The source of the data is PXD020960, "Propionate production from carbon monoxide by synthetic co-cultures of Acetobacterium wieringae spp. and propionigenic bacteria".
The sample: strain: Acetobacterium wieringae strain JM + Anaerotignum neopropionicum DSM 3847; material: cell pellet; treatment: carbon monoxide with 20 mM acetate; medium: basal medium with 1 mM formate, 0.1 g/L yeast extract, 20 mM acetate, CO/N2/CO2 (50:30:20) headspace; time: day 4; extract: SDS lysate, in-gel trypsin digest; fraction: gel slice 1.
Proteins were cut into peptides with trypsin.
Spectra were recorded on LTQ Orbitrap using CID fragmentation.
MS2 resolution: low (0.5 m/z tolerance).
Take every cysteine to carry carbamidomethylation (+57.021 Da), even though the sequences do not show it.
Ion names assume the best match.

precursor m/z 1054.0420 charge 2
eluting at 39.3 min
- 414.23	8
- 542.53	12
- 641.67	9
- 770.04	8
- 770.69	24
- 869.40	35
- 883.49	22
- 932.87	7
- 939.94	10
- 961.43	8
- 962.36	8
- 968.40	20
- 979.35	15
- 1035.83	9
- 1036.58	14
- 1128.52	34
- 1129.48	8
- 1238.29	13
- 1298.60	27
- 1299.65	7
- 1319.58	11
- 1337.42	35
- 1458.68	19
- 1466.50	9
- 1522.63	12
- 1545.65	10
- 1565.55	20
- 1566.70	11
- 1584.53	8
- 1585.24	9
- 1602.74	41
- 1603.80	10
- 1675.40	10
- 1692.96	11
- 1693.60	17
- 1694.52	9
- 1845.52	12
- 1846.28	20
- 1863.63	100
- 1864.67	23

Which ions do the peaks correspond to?
414.23 -> y4; 770.04 -> y7; 869.40 -> y8; 883.49 -> y16^2+; 939.94 -> y17^2+; 961.43 -> b9-18; 968.40 -> y9; 979.35 -> b9; 1128.52 -> y10; 1129.48 -> y10 13C; 1238.29 -> b11; 1298.60 -> y12; 1299.65 -> y12 13C; 1319.58 -> b12-18; 1337.42 -> b12; 1458.68 -> y13; 1466.50 -> b13; 1545.65 -> y14; 1565.55 -> b14; 1566.70 -> b14 13C; 1584.53 -> y15-18; 1602.74 -> y15; 1603.80 -> y15 13C; 1693.60 -> b15; 1694.52 -> b15 13C; 1863.63 -> b17; 1864.67 -> b17 13C

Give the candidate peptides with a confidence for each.
LDIYGSCGLCVVEVQGIPK
Confidence: 0.90
Lower-ranked matches: none in contention

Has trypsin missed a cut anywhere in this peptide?
Zero.

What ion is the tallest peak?
What appears at m/z 1863.63 is b17, namely the first 17 residues (LDIYGSCGLCVVEVQGI), charge 1+.

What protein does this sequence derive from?
Molybdopterin-dependent oxidoreductase (FXB42_01835, A0A5D0WW32, Acetobacterium wieringae), residues 41 to 59.